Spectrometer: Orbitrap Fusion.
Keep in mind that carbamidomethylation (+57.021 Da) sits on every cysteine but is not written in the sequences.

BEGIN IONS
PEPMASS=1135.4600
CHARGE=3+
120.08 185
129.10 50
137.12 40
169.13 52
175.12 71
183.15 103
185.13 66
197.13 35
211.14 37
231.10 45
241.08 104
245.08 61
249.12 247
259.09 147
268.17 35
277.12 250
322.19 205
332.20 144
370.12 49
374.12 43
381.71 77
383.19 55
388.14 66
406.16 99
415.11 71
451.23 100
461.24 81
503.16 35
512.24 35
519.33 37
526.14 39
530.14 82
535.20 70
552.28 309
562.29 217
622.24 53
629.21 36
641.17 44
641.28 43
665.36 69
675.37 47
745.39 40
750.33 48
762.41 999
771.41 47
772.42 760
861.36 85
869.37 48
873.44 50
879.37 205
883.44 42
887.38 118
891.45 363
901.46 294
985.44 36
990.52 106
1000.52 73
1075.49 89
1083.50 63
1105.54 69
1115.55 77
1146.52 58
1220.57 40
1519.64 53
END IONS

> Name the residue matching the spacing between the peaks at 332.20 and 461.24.
Observed difference: 129.04. Matching residue: glutamate (E). Residue mass: 129.04.

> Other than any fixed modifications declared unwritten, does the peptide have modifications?
Yes, report phosphorylation on S17 and a heavy SILAC label on R28.

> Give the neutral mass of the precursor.
3403.358 Da; that is (m/z − 1.00728) times 3.

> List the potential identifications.
FEEESKEPVADEEEEDS[Phospho]DDDVEPITEFR[Label:13C(6)15N(4)]
Confidence: very strong, 99%

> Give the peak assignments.
772.42 (y6), 901.46 (y7), 277.12 (b2), 249.12 (a2), 562.29 (y4), 879.37 (b7), 120.08 (immonium F), 259.09 (int(EE)), 332.20 (y2), 241.08 (int(EE-18)), 183.15 (int(PI-28)), 451.23 (y7^2), 406.16 (b3), 1075.49 (b9), 861.36 (b7-18), 461.24 (y3), 1000.52 (y8), 535.20 (b4), 185.13 (y1), 388.14 (int(EEE)), 245.08 (int(DE)), 383.19 (int(PVAD)), 1519.64 (b13), 622.24 (b5), 169.13 (int(PV-28)), 370.12 (int(EEE-18)), 750.33 (b6), 675.37 (y5), 231.10 (int(TE)), 641.28 (int(PVADEE)), 374.12 (int(DEE)), 211.14 (int(PI)), 512.24 (int(PVADE)), 503.16 (int(DEEE)), 197.13 (int(PV)), 268.17 (int(PVA))